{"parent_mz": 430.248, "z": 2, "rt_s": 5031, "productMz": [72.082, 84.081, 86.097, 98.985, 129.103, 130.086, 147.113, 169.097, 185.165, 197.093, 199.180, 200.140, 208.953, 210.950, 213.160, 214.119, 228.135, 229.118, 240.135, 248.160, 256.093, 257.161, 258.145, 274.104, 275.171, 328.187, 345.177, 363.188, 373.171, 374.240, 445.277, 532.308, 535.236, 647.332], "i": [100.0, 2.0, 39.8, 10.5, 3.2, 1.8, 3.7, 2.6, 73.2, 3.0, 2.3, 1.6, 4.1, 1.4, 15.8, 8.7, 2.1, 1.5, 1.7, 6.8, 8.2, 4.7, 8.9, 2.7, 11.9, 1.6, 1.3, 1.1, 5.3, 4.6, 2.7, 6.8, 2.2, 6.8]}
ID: VIDSAKNL (probable)
Modified residues: none | Formula: C37H66N10O13 | Calculated monoisotopic mass: 858.4811 Da | Neutral mass: 858.481 Da | Residues the ladder does not order: V1-I2, K6-L8
Assignments: 72.082 [immonium V] | 84.081 [immonium K-NH3] | 86.097 [immonium L/I] | 185.165 [a2] | 200.140 [int. AK] | 213.160 [b2] | 228.135 [y2-H2O] | 229.118 [y2-NH3] | 256.093 [int. DSA-H2O] | 258.145 [y5-NH3++] | 274.104 [int. DSA] | 328.187 [b3] | 374.240 [y3] | 445.277 [y4] | 532.308 [y5] | 647.332 [y6]

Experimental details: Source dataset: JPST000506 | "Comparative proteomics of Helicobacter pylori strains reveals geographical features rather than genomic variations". The proteins underwent trypsin digestion.